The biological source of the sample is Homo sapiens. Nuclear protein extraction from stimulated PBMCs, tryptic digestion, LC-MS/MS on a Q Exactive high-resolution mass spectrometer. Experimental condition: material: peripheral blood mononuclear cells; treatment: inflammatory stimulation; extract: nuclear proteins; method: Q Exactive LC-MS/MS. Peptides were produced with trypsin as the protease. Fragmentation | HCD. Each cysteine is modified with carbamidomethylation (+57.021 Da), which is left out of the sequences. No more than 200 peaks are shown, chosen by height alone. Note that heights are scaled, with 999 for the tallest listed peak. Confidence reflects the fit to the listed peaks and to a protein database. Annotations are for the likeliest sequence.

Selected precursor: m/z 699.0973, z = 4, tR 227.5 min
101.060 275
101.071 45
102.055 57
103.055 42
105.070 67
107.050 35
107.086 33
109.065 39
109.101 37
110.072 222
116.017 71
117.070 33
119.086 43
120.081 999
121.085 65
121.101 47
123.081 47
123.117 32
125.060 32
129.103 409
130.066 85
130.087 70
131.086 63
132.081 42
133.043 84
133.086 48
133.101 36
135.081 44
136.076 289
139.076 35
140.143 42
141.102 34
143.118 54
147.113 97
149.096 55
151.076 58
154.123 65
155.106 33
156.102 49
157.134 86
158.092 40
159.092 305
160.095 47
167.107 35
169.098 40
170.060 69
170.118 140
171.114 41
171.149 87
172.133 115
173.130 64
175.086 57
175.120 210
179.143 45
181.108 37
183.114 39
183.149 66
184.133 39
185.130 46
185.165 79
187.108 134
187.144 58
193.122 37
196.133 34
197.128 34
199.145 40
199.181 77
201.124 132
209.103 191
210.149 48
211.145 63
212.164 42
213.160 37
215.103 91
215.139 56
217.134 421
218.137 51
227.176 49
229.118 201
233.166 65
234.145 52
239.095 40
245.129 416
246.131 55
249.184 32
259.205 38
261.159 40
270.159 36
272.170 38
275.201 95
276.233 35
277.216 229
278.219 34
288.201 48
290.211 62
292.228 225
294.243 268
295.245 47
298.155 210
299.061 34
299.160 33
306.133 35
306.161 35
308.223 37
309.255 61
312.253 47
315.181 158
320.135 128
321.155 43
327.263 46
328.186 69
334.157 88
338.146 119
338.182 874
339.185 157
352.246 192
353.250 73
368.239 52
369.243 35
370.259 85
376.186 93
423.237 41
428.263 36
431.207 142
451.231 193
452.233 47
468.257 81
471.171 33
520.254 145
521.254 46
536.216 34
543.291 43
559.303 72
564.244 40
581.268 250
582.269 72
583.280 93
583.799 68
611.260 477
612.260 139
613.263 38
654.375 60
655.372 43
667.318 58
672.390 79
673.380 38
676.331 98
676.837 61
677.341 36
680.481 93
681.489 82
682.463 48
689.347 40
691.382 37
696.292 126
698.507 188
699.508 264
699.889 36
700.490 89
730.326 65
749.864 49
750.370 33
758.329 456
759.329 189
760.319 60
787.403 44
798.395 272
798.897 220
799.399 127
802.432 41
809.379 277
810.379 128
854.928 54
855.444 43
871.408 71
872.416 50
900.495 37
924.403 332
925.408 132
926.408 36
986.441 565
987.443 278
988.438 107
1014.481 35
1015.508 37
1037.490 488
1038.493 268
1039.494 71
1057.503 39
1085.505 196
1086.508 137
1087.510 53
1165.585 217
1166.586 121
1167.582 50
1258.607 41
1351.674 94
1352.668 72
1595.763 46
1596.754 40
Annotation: 175.120 is y1 +R | 338.182 is y2 +Y | 581.268 is y4 +QD | 696.292 is y5 +D | 809.379 is y6 +L | 924.403 is y7 +D | 1037.490 is y8 +L | 1165.585 is y9 +K | 1351.674 is y10 +W | 676.331 is y10++ | 749.864 is y11++ +F | 798.395 is y12++ +P | 854.928 is y13++ +I | 209.103 is b2 +HA | 338.146 is b3 +E | 451.231 is b4 +L | 611.260 is b5 +C | 306.133 is b5++ | 758.329 is b6 +F | 871.408 is b7 +L | 986.441 is b8 +D | 1085.505 is b9 +V | 158.092 is y1-NH3 | 321.155 is y2-NH3 | 564.244 is y4-NH3 | 320.135 is b3-H2O | 181.108 is a2 | 423.237 is a4 | 183.149 is internal-IP-CO | 185.165 is internal-VI-CO | 187.108 is internal-DV-CO | 201.124 is internal-LD-CO | 211.145 is internal-IP | 213.160 is internal-VI | 215.103 is internal-DV | 217.134 is internal-PF-CO | 229.118 is internal-LD | 233.166 is internal-FL-CO | 245.129 is internal-PF | 261.159 is internal-FL | 306.161 is internal-FW-CO | 315.181 is internal-WK | 328.186 is internal-LDV | 334.157 is internal-FW | 376.186 is internal-FLD | 428.263 is internal-WKL | 431.207 is internal-PFW | 536.216 is internal-CFLD | 543.291 is internal-WKLD | 559.303 is internal-PFWK | 672.390 is internal-PFWKL | 101.071 is immonium Q | 102.055 is immonium E | 110.072 is immonium H | 120.081 is immonium F | 133.043 is immonium C(cam) | 136.076 is immonium Y | 159.092 is immonium W | 121.085 is immonium F isotope | 160.095 is immonium W isotope | 218.137 is internal-PF-CO isotope | 246.131 is internal-PF isotope | 339.185 is y2 isotope | 452.233 is b4 isotope | 582.269 is y4 isotope | 612.260 is b5 isotope | 613.263 is b5 2nd isotope | 676.837 is y10++ isotope | 677.341 is y10++ 2nd isotope | 750.370 is y11++ isotope | 759.329 is b6 isotope | 798.897 is y12++ isotope | 799.399 is y12++ 2nd isotope | 810.379 is y6 isotope | 872.416 is b7 isotope | 925.408 is y7 isotope | 926.408 is y7 2nd isotope | 987.443 is b8 isotope | 988.438 is b8 2nd isotope | 1038.493 is y8 isotope | 1039.494 is y8 2nd isotope | 1086.508 is b9 isotope | 1087.510 is b9 2nd isotope | 1166.586 is y9 isotope | 1167.582 is y9 2nd isotope | 1352.668 is y10 isotope
Peptide: HAELCFLDVIPFWKLDLDQDYR (99%)
Modifications: only the fixed ones; Elemental formula: C130H189N31O36S; Monoisotopic mass: 2792.3632 Da; Mass error: -1.1 ppm; Protein match: DNA dC->dU-editing enzyme APOBEC-3G (APOBEC3G, Q9HC16); Taxon: Homo sapiens; Precursor neutral mass: 2792.360 Da; Stretches of unproven order: H1-A2, Q19-D20